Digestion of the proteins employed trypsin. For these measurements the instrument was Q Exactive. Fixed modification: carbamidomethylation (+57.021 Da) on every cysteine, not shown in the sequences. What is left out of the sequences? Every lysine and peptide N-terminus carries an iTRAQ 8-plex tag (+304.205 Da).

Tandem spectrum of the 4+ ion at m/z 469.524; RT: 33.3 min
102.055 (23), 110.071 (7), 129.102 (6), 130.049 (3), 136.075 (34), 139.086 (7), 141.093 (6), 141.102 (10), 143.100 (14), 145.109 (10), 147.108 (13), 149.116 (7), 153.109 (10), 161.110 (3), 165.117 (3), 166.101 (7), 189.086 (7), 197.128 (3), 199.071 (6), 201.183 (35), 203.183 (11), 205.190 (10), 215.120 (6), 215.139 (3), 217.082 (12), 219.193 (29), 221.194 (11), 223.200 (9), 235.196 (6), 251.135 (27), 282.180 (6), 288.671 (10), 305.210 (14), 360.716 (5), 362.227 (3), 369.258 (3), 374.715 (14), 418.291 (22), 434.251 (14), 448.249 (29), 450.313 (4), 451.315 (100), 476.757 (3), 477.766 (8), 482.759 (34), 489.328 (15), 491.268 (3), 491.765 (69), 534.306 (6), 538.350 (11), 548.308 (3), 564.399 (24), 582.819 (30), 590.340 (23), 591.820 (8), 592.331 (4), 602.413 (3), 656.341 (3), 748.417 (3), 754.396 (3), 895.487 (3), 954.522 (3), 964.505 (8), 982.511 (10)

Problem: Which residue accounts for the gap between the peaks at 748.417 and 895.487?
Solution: The separation is 147.070, consistent with phenylalanine (F) at residue mass 147.068.

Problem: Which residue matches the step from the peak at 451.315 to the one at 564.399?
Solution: The two peaks differ by 113.084; this matches leucine or isoleucine (L/I), residue mass 113.084.

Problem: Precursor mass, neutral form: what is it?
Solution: 1874.067 Da [(m/z − 1.00728) × 4].

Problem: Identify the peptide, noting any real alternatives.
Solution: RDATFSISELK
Probability: 99%

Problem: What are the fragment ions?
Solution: 102.055 [imm E] | 189.086 [int(SE-CO)] | 199.071 [int(SE-H2O)] | 217.082 [int(SE)] | 288.671 [b2(2+)] | 305.210 [cleaved tag] | 374.715 [b4(2+)] | 448.249 [b5(2+)] | 451.315 [y1] | 482.759 [b6-H2O(2+)] | 491.765 [b6(2+)] | 548.308 [b7(2+)] | 564.399 [y2] | 582.819 [b8-H2O(2+)] | 591.820 [b8(2+)] | 656.341 [b9(2+)] | 748.417 [b4] | 895.487 [b5] | 954.522 [a6] | 964.505 [b6-H2O] | 982.511 [b6]

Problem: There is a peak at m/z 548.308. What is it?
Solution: Identity of m/z 548.308: b7(2+) - the first 7 residues (RDATFSI), charge 2+.

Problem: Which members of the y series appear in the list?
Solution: y1 and y2.

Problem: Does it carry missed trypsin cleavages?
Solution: The sequence shows 1: after R1.

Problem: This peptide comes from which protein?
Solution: Serotransferrin (B3VQI2), residues 108 to 118 (not unique: other genes encoding it, 1).